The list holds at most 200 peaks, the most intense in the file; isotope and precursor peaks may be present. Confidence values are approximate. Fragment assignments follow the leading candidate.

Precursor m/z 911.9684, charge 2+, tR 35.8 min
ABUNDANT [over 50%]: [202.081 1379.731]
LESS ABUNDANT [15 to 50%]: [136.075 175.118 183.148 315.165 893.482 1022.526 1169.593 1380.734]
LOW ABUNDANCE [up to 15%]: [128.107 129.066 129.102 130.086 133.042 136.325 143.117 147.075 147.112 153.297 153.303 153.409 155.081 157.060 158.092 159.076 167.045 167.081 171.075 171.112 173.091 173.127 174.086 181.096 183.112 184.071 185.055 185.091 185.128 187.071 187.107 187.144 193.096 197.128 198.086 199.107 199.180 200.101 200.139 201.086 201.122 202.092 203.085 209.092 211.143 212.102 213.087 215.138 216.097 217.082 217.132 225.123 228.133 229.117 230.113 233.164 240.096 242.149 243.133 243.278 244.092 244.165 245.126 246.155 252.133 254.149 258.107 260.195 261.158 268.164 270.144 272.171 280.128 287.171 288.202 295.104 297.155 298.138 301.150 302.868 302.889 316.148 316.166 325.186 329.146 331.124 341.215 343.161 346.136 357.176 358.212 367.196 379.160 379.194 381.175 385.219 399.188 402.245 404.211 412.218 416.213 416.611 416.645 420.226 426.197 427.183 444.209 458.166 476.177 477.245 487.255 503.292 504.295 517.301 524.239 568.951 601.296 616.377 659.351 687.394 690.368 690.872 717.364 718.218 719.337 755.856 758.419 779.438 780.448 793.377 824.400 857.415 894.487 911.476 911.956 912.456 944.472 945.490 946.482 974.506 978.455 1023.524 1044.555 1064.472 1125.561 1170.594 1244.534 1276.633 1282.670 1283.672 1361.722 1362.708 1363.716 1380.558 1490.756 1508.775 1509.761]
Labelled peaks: none made
Putative peptide: no peptide assigned
Neutral mass: 1821.922 Da

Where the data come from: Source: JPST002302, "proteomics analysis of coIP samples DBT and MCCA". The analysed material came from Mus musculus. Conditions of this sample: genotype: wild type; treatment: anti-MCCA antibody pull-down. Proteins were proteolysed with trypsin. Data were collected with HCD fragmentation on Q Exactive.